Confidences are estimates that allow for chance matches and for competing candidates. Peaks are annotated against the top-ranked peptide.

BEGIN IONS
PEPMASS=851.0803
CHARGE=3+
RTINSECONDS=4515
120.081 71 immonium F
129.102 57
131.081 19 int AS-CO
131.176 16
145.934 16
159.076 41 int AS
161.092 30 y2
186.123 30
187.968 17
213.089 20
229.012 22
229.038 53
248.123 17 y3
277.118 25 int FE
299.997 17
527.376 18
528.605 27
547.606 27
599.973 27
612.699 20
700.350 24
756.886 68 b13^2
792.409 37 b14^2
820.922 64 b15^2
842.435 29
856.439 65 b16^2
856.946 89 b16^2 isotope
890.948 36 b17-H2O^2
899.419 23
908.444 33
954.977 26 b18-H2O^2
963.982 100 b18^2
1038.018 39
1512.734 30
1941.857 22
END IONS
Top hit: KLSELDDRAD[Carbamidomethyl]ALQAGASQFETSAA
Estimated confidence: 5%
Other contenders: KLSELDD[Carbamidomethyl]RADALQAGASQFETSAA, probability 5%; KLSELD[Carbamidomethyl]DRADALQAGASQFETSAA, probability 5%; KLSE[Carbamidomethyl]LDDRADALQAGASQFETSAA, probability 5%; none of these, probability 80%
Same sequence; the site is what is uncertain.
Observed mass: 2550.219 Da

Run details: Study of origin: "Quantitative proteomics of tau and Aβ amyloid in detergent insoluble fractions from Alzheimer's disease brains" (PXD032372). Sample species: Homo sapiens. Sample details: material: frontal cortex; clinical group: Alzheimer's disease. Cleavage enzyme: Lys-N. Fragmentation by HCD; spectra measured on Orbitrap Eclipse.